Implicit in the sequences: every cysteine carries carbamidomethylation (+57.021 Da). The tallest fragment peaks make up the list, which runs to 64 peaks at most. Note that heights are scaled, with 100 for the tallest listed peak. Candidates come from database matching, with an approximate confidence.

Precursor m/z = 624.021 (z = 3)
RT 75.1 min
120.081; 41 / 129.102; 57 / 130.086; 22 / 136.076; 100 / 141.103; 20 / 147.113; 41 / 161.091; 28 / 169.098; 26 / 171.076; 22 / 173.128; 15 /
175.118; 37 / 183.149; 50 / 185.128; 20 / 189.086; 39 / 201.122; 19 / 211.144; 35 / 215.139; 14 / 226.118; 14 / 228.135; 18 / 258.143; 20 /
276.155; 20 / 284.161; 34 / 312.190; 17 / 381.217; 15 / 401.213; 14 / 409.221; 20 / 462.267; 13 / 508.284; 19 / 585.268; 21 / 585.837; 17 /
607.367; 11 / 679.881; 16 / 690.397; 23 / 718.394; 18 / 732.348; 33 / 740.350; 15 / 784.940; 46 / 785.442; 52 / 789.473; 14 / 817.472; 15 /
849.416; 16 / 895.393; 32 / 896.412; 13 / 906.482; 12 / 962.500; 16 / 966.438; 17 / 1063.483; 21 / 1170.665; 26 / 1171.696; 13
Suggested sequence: TSIPLTSPQKVELTVEK
Reliability: confident
Modifications: none
Elemental formula: C83H144N20O28
Calculated mass: 1869.0459 Da
Share of listed intensity explained: 41%
Protein's organism: Rattus norvegicus
Precursor neutral mass: 1869.041 Da
What each peak is: y1-H2O = 129.102, y1-NH3 = 130.086, y1 = 147.113, a2 = 161.091, b2-H2O = 171.076, b2 = 189.086, y2-H2O = 258.143, y2 = 276.155, b3-H2O = 284.161, int(PLT) = 312.190, b4-H2O = 381.217, y10(2+) = 585.837, y12(2+) = 679.881, y6 = 718.394, y14(2+) = 784.940, y14(2+) M+1 = 785.442, y7 = 817.472, y10 = 1170.665

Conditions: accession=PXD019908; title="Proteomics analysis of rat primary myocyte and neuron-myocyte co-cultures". Biological source: Rattus norvegicus. Digestion enzyme: trypsin. Spectra from Q Exactive.